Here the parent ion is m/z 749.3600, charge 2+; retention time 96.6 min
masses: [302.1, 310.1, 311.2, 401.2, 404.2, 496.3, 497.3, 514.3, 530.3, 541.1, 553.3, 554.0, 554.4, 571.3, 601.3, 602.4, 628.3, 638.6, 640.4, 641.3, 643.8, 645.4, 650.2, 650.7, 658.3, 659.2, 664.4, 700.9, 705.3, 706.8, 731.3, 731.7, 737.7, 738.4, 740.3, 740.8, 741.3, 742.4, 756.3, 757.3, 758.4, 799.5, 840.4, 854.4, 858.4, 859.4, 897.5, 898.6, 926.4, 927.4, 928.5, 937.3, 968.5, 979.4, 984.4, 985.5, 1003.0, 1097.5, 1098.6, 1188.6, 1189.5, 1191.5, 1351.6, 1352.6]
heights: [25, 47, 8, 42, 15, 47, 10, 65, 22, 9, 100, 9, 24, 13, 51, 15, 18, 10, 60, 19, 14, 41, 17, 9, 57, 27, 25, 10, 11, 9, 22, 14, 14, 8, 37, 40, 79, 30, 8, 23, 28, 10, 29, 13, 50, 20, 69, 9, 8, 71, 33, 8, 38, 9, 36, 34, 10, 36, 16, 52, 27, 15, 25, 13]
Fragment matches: 302.1 -> b3 | 310.1 -> y2 | 401.2 -> b4 | 496.3 -> y3 | 497.3 -> y3 13C | 530.3 -> b5 | 553.3 -> y4 | 601.3 -> b6 | 602.4 -> b6 13C | 640.4 -> y5 | 641.3 -> y5 13C | 658.3 -> b7 | 659.2 -> b7 13C | 740.3 -> precursor-H2O++ | 741.3 -> y6 | 742.4 -> y6 13C | 757.3 -> b8 | 840.4 -> y7 or b9-H2O | 858.4 -> b9 | 859.4 -> b9 13C | 897.5 -> y8 | 898.6 -> y8 13C | 968.5 -> y9 | 1097.5 -> y10 | 1098.6 -> y10 13C | 1188.6 -> b12 | 1189.5 -> b12 13C | 1351.6 -> b13 | 1352.6 -> b13 13C
Best match: [Formyl]-TTAVEAGVTSGWYK (90%)
Monoisotopic mass: 1496.7147 Da
Matched intensity: 61%
Bond coverage: 11 of 13
From protein: Transketolase (AB1Y20_001619, A0AB34K965)
Protein positions: 647-660
Taxon: Prymnesium parvum
Neutral mass: 1496.705 Da

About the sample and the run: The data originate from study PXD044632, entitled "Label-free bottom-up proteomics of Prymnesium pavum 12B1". The biological source of the sample is Prymnesium parvum. The sample: strain: 12B1; material: lyophilized cell pellet; extract: tryptic peptides (urea/SDS lysate). Peptides were generated by digestion with trypsin. Instrument: Orbitrap Fusion, CID. Fragments were measured at unit resolution, so match them within 0.5 m/z.